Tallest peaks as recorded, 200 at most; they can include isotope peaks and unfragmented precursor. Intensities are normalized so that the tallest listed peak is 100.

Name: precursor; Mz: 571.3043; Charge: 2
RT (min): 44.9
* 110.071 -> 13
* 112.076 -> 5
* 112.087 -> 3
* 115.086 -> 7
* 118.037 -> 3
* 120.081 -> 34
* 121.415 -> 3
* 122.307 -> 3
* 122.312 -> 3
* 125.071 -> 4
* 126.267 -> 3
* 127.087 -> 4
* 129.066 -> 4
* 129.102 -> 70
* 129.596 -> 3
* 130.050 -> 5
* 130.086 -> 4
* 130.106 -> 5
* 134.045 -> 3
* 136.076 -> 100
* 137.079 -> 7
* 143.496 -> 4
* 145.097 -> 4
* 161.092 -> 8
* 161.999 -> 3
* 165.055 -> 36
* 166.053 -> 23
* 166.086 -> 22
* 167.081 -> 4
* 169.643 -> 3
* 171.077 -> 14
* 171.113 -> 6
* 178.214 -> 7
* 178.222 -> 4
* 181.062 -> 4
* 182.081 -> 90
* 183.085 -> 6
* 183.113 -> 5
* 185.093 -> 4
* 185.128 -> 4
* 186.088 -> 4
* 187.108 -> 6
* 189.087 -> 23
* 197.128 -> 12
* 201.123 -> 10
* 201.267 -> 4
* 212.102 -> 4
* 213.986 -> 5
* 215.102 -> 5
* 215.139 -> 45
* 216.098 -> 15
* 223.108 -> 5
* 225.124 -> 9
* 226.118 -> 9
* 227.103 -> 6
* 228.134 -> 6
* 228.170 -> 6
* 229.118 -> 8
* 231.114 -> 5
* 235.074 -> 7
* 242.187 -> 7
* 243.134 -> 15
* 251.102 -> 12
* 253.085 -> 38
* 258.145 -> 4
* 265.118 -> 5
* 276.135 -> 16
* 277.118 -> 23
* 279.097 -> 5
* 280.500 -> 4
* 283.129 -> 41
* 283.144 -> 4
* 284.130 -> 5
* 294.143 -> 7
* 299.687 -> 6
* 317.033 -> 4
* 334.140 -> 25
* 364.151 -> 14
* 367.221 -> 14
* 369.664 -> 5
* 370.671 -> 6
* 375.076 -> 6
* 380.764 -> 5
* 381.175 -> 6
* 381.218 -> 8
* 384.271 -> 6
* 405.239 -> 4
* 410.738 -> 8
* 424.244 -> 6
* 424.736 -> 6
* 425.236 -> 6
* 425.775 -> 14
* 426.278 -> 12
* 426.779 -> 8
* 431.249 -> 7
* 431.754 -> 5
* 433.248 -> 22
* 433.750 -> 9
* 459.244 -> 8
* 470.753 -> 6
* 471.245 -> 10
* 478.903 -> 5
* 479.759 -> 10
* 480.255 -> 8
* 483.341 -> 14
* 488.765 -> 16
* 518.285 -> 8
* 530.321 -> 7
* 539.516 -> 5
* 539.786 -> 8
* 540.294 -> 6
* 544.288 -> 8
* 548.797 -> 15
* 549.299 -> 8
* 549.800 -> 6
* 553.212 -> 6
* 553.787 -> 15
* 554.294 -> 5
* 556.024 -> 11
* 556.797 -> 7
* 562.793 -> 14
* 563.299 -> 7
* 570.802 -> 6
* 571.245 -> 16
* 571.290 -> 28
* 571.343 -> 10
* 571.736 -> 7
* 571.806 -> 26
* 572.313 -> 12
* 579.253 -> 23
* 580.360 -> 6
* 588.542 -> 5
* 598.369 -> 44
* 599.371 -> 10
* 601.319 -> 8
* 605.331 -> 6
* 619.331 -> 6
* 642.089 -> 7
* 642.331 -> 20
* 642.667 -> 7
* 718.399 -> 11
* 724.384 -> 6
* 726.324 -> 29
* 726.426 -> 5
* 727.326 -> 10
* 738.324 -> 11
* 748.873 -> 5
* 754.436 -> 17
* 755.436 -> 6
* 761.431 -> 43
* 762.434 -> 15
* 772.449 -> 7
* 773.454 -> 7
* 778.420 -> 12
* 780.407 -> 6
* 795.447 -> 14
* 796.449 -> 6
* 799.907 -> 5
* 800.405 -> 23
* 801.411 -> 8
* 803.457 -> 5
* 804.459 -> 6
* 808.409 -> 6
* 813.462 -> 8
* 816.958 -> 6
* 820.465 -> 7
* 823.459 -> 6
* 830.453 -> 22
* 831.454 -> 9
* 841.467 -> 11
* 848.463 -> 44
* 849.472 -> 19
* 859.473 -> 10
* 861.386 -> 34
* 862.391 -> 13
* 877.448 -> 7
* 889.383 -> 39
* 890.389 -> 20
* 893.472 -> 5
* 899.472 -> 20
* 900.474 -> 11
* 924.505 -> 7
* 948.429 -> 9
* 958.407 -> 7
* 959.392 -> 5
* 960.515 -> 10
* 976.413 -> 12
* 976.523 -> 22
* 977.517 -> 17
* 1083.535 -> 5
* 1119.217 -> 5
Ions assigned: imm R-NH3 = 112.087 | imm F = 120.081 | imm Y = 136.076 | imm Y iso1 = 137.079 | y1 = 166.086 | y2-H2O = 276.135 | y2-NH3 = 277.118 | y2 = 294.143 | b5^2 = 299.687 | y3-NH3 = 364.151 | y3 = 381.175 | b6^2 = 381.218 | b3 = 384.271 | b7^2 = 424.736 | b7^2 iso1 = 425.236 | b8-H2O^2 = 479.759 | b8-NH3^2 = 480.255 | b4 = 483.341 | b8^2 = 488.765 | precursor-NH3^2 = 562.793 | precursor-NH3^2 iso1 = 563.299 | b5-H2O = 580.360 | b5 = 598.369 | b5 iso1 = 599.371 | b6 = 761.431 | b6 iso1 = 762.434 | a7 = 820.465 | b7-H2O = 830.453 | b7-H2O iso1 = 831.454 | b7 = 848.463 | b7 iso1 = 849.472 | b8 = 976.523
Top hit: RKVVDYSQF - confident, 99%
Formula: C52H80N14O15
Theoretical neutral mass: 1140.5928 Da
Explained intensity: 26%
Bond coverage: 6 of 8
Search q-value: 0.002
From protein: Nuclear ubiquitous casein and cyclin-dependent kinase substrate 1 (NUCKS1, Q9H1E3)
Protein's organism: Homo sapiens
Observed mass: 1140.594 Da

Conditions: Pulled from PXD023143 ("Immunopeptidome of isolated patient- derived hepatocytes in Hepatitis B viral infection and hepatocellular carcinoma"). Taxonomy: Homo sapiens. Conditions of this sample: extract: HLA-I bound peptides (immunoprecipitation). Measurement was carried out with no protease digestion. Note that the data were acquired on Orbitrap Fusion Lumos with HCD fragmentation.